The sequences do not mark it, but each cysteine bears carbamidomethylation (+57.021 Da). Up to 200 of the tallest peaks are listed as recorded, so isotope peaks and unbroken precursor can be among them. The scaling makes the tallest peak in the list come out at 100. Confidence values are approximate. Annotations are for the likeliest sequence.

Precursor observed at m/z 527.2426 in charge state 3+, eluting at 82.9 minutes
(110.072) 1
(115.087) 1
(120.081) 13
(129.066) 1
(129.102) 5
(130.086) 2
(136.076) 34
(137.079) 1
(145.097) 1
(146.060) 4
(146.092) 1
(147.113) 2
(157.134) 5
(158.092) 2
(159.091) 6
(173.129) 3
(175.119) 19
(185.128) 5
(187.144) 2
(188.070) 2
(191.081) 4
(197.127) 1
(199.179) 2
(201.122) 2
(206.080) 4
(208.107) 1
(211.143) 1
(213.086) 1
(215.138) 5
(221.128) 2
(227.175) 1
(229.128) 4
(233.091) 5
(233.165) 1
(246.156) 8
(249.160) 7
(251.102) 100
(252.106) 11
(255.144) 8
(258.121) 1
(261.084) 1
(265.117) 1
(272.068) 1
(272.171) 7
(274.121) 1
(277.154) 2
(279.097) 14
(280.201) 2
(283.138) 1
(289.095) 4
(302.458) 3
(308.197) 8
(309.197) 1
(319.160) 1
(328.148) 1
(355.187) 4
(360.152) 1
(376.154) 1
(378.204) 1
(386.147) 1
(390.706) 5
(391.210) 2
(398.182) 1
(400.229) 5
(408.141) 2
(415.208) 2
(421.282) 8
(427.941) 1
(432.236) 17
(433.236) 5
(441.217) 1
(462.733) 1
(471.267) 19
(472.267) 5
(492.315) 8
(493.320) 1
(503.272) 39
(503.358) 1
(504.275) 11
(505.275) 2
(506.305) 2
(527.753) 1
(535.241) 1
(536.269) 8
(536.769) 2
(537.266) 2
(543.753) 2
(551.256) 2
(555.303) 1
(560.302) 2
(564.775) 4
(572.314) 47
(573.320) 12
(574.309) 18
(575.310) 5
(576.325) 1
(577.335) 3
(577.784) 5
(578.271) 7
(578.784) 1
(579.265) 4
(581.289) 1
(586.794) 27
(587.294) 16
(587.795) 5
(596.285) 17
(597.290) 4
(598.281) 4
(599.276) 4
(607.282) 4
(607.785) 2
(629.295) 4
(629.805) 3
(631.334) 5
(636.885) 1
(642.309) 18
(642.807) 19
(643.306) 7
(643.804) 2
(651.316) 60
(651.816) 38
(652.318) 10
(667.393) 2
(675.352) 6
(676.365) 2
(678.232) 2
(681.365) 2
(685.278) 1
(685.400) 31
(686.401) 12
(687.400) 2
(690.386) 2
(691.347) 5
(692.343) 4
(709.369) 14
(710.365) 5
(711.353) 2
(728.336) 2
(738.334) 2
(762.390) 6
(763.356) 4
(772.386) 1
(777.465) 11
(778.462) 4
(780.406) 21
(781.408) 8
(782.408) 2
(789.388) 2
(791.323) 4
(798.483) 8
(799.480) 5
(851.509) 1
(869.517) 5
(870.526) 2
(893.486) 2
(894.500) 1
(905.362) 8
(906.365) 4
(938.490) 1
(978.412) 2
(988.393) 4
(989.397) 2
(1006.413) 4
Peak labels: none made
Peptide call: unidentified
Precursor neutral mass: 1578.706 Da

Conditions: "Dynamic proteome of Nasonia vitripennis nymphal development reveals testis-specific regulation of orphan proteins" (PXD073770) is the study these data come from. Organism: Nasonia vitripennis. The enzyme used for digestion was trypsin. The mass spectrometer was Q Exactive HF.